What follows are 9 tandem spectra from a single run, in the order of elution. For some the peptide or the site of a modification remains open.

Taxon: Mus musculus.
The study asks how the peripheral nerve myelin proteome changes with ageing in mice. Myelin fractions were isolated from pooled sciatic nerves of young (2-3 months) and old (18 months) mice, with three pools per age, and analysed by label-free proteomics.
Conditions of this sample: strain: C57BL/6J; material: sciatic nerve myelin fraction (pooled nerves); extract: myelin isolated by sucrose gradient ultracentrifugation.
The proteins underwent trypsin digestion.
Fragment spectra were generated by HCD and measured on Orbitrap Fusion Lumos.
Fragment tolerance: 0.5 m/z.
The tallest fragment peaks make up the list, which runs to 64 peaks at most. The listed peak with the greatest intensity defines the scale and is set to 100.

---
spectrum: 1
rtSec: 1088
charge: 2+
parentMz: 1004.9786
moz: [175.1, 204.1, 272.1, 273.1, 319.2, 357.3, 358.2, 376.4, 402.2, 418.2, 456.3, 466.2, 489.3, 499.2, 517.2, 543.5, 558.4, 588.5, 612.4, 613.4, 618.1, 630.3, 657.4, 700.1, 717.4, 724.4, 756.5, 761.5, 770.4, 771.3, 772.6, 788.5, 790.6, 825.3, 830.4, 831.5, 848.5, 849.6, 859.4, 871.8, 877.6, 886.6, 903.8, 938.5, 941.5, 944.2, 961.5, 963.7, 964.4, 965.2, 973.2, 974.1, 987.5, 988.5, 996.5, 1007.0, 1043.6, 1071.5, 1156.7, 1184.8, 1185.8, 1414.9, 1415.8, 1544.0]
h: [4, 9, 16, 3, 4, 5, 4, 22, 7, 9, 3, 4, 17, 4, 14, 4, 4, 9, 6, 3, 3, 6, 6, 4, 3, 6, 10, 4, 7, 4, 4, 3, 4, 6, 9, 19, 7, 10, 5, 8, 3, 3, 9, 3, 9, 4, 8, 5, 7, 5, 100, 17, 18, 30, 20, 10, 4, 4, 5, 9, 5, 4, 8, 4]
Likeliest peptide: RAEVGKDESVITEEM[Oxidation]N[Deamidated]GK
Confidence: 0.90
Monoisotopic mass: 2007.9419 Da
Precursor mass error: +0.4 ppm
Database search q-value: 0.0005
Ion assignments: 204.1 = y2, 319.2 = y3, 357.3 = b3, 456.3 = b4, 466.2 = y4, 724.4 = y6, 756.5 = b7, 825.3 = y7, 903.8 = b16++, 938.5 = y8, 1043.6 = a10, 1071.5 = b10, 1156.7 = a11, 1184.8 = b11, 1185.8 = b11 isotope, 1414.9 = b13, 1544.0 = b14

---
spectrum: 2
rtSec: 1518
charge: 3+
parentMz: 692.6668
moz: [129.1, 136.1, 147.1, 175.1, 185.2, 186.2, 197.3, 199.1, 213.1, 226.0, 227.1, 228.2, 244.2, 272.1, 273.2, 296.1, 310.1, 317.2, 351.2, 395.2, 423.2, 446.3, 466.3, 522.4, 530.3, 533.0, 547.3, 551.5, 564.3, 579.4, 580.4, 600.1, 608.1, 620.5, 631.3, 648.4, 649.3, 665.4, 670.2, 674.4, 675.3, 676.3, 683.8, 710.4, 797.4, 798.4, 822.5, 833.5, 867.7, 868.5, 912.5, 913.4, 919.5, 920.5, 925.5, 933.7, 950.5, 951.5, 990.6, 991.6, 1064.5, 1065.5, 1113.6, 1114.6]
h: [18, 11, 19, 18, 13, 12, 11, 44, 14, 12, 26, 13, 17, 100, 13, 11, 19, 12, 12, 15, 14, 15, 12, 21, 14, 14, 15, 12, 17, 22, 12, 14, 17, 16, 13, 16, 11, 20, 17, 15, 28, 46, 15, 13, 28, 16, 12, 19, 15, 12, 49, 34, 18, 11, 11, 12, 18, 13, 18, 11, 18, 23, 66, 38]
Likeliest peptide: LLEAHEEQN[Deamidated]VDSYTEAVK
Confidence: 0.45
Alternative assignments: LLEAHEEQ[Deamidated]NVDSYTEAVK (prob. 0.40); LLEAHEEQNVDSYTEAVK with an M+1 precursor (prob. 0.15)
Ion assignments (best match): 129.1 = y1-H2O, 136.1 = immonium Y, 147.1 = y1, 199.1 = a2, 227.1 = b2, 317.2 = y3, 446.3 = y4, 530.3 = y5-NH3, 547.3 = y5, 564.3 = b5, 631.3 = b11-H2O++, 665.4 = a6, 710.4 = y6, 797.4 = y7, 798.4 = y7 isotope, 822.5 = b7, 912.5 = y8, 913.4 = y8 isotope, 925.5 = y16++, 950.5 = b8, 951.5 = b8 isotope, 1065.5 = b9

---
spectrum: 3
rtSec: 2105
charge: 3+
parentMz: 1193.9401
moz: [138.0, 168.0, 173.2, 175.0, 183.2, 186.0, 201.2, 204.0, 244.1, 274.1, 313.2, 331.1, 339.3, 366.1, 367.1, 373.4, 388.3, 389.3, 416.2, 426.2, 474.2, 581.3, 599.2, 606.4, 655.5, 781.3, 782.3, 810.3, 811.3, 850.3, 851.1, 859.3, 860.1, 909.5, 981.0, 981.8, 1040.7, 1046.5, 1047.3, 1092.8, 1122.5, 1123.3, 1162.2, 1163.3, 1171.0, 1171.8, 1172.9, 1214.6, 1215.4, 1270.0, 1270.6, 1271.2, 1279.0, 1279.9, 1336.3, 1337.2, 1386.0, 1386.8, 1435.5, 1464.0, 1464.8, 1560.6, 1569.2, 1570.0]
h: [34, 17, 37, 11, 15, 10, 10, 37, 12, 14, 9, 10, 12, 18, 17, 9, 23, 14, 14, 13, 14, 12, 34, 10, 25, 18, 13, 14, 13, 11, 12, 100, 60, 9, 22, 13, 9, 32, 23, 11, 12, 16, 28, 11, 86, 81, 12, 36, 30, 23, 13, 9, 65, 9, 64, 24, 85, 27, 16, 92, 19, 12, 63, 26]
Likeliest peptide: SLDGAPIGVVDQSPPGEGSVPGPGVISYTTIQ[Deamidated]DGRR
Confidence: 0.85
Monoisotopic mass: 3578.7853 Da
Precursor mass error: +3.7 ppm
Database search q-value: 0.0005
Ion assignments: 173.2 = a2, 175.0 = y1, 183.2 = b2-H2O, 201.2 = b2, 313.2 = y2-H2O, 331.1 = y2, 373.4 = y6++ or b4, 388.3 = y3, 416.2 = a5, 426.2 = b5-H2O, 474.2 = y8++, 599.2 = y10++, 781.3 = y23+++, 810.3 = b9 or y24+++, 909.5 = b10, 981.0 = y19++ or b21++, 1046.5 = y31+++, 1122.5 = y22++, 1162.2 = y23-H2O++, 1171.0 = y23++, 1214.6 = y24++, 1279.0 = y25++, 1336.3 = y26++, 1386.0 = y27++, 1435.5 = y28++, 1464.0 = y29++, 1569.2 = y31++

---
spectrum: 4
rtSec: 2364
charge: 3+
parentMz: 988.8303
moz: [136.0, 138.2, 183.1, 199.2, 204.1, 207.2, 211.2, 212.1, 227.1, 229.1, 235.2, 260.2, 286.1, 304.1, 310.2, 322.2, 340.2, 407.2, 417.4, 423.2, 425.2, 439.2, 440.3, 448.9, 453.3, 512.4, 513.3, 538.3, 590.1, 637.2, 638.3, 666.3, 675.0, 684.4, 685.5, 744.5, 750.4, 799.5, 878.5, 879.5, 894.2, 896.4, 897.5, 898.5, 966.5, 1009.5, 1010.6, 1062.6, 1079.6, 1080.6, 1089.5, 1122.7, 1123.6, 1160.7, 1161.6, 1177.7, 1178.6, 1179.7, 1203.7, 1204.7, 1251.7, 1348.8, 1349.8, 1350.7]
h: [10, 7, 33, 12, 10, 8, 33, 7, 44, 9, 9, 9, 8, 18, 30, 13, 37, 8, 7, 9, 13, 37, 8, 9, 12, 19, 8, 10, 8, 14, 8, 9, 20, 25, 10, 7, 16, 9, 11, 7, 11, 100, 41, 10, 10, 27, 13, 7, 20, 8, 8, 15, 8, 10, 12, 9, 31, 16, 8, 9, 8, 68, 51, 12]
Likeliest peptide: YASICQQN[Deamidated]GIVPIVEPEILPDGDHDLK
Confidence: 0.80
Alternative assignments: YASICQQ[Deamidated]NGIVPIVEPEILPDGDHDLK (prob. 0.10); YASICQ[Deamidated]QNGIVPIVEPEILPDGDHDLK (prob. 0.05)
The site of the modification is ambiguous.
Ion assignments (best match): 207.2 = a2, 235.2 = b2, 260.2 = y2, 304.1 = b3-H2O, 322.2 = b3, 417.4 = b4-H2O, 448.9 = y8++, 512.4 = y4, 513.3 = y4 isotope, 538.3 = b5, 666.3 = b6, 675.0 = y12++, 684.4 = y6, 685.5 = y6 isotope, 744.5 = b14++, 799.5 = y7, 878.5 = y8-H2O, 894.2 = y16++, 896.4 = y8, 897.5 = y8 isotope, 966.5 = b9, 1009.5 = y9, 1010.6 = y9 isotope, 1062.6 = b10-NH3, 1079.6 = b10, 1080.6 = b10 isotope, 1122.7 = y10, 1123.6 = y10 isotope, 1160.7 = b22-H2O++ or b11-H2O, 1161.6 = b11-NH3, 1178.6 = b11, 1179.7 = b11 isotope, 1251.7 = y11, 1348.8 = y12, 1349.8 = y12 isotope

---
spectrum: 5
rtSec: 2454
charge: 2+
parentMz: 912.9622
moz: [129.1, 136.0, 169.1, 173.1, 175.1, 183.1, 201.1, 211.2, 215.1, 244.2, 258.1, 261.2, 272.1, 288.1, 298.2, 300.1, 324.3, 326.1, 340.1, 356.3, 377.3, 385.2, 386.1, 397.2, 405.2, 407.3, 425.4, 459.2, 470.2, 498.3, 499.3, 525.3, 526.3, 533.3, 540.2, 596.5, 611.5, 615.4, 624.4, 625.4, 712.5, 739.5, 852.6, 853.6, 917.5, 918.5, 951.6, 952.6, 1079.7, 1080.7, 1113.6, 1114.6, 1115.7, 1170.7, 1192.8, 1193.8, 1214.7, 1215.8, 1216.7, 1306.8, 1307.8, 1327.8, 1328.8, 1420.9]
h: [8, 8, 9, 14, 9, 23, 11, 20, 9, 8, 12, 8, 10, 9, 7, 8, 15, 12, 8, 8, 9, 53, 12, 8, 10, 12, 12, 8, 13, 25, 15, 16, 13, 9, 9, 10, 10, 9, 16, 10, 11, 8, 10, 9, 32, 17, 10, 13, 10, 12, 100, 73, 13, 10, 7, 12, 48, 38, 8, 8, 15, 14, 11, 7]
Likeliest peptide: [Carbamyl]-EDPLLTPVPASENPFR
Confidence: 0.90
Monoisotopic mass: 1823.9054 Da
Precursor mass error: +2.4 ppm
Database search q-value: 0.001
Ion assignments: 173.1 = b1, 175.1 = y1, 288.1 = b2, 385.2 = b3, 386.1 = b3 isotope, 470.2 = a4, 498.3 = b4, 533.3 = y4, 611.5 = b5, 712.5 = b6, 917.5 = y8, 918.5 = y8 isotope, 1113.6 = y10, 1114.6 = y10 isotope, 1214.7 = y11, 1215.8 = y11 isotope, 1327.8 = y12, 1328.8 = y12 isotope

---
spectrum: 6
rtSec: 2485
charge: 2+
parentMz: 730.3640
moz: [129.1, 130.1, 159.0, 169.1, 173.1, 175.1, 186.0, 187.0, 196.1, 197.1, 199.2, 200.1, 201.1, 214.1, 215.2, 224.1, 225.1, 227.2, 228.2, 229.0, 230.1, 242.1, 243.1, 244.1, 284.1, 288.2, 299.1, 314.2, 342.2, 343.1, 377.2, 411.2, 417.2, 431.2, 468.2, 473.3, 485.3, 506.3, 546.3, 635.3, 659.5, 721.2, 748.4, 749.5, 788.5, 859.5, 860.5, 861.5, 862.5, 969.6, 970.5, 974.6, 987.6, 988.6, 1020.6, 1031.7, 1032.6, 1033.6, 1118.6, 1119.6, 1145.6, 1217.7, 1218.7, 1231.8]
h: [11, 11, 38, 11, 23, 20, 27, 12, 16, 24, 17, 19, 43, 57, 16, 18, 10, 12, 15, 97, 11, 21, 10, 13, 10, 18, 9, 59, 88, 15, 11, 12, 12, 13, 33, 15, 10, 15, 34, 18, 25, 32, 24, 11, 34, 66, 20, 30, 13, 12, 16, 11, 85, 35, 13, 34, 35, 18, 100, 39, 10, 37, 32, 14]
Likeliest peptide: [Carbamyl]-ANLMQAEIEELR
Confidence: 0.85
Monoisotopic mass: 1458.7137 Da
Precursor mass error: -0.2 ppm
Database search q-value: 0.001
Ion assignments: 175.1 = y1, 201.1 = a2, 229.0 = b2, 288.2 = y2, 314.2 = a3, 342.2 = b3, 417.2 = y3, 473.3 = b4, 546.3 = y4, 659.5 = y5, 721.2 = parent-H2O++, 788.5 = y6, 859.5 = y7, 860.5 = y7 isotope, 969.6 = y8-H2O, 970.5 = y8-NH3, 987.6 = y8, 988.6 = y8 isotope, 1118.6 = y9, 1119.6 = y9 isotope, 1231.8 = y10

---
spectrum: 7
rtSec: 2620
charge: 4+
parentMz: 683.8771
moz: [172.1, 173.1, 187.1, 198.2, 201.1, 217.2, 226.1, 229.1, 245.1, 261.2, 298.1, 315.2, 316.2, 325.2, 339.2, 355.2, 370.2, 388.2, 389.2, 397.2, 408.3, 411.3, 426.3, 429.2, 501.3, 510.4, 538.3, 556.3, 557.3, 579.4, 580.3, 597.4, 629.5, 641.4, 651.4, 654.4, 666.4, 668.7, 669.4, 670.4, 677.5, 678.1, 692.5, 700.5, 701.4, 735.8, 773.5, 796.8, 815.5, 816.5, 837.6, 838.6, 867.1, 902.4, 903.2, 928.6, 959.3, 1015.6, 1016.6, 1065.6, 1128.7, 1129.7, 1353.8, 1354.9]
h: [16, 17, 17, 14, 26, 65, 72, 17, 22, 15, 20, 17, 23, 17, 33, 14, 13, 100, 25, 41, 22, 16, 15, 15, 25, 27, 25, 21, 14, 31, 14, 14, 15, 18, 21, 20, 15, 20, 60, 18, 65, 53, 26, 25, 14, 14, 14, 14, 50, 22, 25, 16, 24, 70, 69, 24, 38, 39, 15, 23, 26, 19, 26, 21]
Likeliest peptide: GAGEAGLLPALDLSIPQLSLDAQLPSGK with an M+1 precursor
Confidence: 0.99
Monoisotopic mass: 2730.4804 Da
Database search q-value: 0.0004
Ion assignments: 315.2 = b4, 370.2 = y4-H2O, 388.2 = y4, 389.2 = y4 isotope, 408.3 = y8++, 501.3 = y5, 538.3 = b7-H2O, 556.3 = b7, 629.5 = y6, 641.4 = a8, 651.4 = b8-H2O, 669.4 = b8, 670.4 = b8 isotope, 677.5 = y13++, 700.5 = y7, 701.4 = y7 isotope, 815.5 = y8, 816.5 = y8 isotope, 837.6 = b10, 838.6 = b10 isotope, 902.4 = b19++, 928.6 = y9, 959.3 = b20++, 1015.6 = y10, 1065.6 = b12, 1128.7 = y11, 1129.7 = y11 isotope, 1353.8 = y13, 1354.9 = y13 isotope

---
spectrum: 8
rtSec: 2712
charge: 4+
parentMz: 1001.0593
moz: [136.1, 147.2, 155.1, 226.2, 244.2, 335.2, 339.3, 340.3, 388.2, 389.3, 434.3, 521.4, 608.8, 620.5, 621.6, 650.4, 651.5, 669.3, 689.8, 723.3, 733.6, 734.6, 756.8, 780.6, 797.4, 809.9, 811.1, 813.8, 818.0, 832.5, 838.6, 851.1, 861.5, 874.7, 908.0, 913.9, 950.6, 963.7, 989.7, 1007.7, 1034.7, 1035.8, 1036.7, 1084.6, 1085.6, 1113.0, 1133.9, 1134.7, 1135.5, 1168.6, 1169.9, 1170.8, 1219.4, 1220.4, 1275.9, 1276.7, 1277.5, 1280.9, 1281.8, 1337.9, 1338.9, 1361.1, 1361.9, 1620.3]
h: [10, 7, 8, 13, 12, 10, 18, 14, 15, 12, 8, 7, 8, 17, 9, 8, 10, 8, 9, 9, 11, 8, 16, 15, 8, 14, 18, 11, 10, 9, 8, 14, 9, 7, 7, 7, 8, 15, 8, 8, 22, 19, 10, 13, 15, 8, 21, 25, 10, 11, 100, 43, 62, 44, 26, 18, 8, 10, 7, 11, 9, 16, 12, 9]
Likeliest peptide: LYDSLLALDGHIQSARALMVVAVLLGFVAMVLSVVGMK with an M+1 precursor
Confidence: 0.55
Alternative assignments: LYDSLLALDGHIQ[Deamidated]SARALMVVAVLLGFVAMVLSVVGMK (prob. 0.35)
A deamidated peptide is hard to tell from a heavier isotope of the unmodified one.
Ion assignments (best match): 136.1 = immonium Y, 147.2 = y1, 335.2 = y3, 434.3 = y4, 620.5 = y6, 621.6 = y6 isotope, 733.6 = y7, 756.8 = b21+++, 780.6 = b22+++, 832.5 = y8, 851.1 = b24+++, 963.7 = y9, 989.7 = b28+++, 1034.7 = y10, 1084.6 = b20++, 1133.9 = y11, 1169.9 = b22++, 1219.4 = b23++, 1275.9 = b24++, 1280.9 = y12, 1281.8 = y12 isotope, 1337.9 = y13, 1338.9 = y13 isotope, 1361.1 = b26++

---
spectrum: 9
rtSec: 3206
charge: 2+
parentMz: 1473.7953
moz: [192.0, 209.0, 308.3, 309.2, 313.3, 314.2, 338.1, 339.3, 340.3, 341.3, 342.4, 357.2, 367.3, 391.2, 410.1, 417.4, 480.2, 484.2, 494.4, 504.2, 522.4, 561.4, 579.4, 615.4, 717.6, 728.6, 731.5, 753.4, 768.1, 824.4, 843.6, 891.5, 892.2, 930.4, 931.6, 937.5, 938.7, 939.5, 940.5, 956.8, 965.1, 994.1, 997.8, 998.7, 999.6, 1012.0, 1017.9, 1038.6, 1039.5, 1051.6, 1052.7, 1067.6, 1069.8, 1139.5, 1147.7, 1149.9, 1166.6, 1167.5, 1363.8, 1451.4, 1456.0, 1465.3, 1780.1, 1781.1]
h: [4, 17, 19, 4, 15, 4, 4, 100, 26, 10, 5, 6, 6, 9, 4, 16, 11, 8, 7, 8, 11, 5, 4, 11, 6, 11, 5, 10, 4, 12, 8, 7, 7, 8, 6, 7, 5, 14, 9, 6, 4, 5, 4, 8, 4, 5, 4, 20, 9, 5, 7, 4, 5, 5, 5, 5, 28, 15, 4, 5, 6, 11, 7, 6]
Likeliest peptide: AHVTLGCAADVQPVQTGLDLLDILQQVK with an M+1 precursor
Confidence: 0.98
Monoisotopic mass: 2944.5692 Da
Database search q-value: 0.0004
Ion assignments: 209.0 = b2, 308.3 = b3, 357.2 = y3-NH3, 391.2 = b4-H2O, 484.2 = y4-H2O, 494.4 = a5, 504.2 = b5-H2O, 522.4 = b5, 561.4 = b6-H2O, 579.4 = b6, 615.4 = y5, 728.6 = y6, 753.4 = b8, 824.4 = b9, 843.6 = y7, 939.5 = b10, 940.5 = b10 isotope, 1038.6 = b11, 1039.5 = b11 isotope, 1051.6 = y9-H2O, 1069.8 = y9, 1166.6 = b12, 1167.5 = b12 isotope, 1456.0 = y13, 1780.1 = y16, 1781.1 = y16 isotope